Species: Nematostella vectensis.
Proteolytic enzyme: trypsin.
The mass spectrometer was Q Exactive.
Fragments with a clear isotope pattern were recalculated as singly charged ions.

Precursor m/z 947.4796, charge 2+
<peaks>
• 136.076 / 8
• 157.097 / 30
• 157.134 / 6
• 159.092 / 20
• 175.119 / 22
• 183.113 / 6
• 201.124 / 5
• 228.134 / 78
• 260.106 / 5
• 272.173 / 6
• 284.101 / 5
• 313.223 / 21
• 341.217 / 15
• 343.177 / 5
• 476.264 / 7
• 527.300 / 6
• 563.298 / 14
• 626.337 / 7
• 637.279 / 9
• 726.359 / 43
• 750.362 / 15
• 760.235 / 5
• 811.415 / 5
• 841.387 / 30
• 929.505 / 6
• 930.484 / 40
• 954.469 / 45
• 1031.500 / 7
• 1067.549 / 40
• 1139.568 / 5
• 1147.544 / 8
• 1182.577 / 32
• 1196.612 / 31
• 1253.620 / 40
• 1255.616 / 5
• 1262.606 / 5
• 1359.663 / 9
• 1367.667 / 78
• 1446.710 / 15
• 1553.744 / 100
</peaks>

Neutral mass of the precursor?
M = (m/z − 1.00728) × 2 = 1892.945 Da.

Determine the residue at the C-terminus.
Arginine [R].

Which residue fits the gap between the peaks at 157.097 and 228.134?
Observed 71.037, residue mass 71.037, matched to alanine (A).

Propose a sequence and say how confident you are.
GVAIWNADLLDYSGLMR - very strong

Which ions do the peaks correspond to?
Y immonium (136.076); b2 (157.097); W immonium (159.092); y1 (175.119); b3 (228.134); a4 (313.223); b4 (341.217); y4 (476.264); b5 (527.300); y5 (563.298); y6 (726.359); y7 (841.387); y8 (954.469); y9 (1067.549); y10 (1182.577); y11 (1253.620); y12 (1367.667); y13 (1553.744)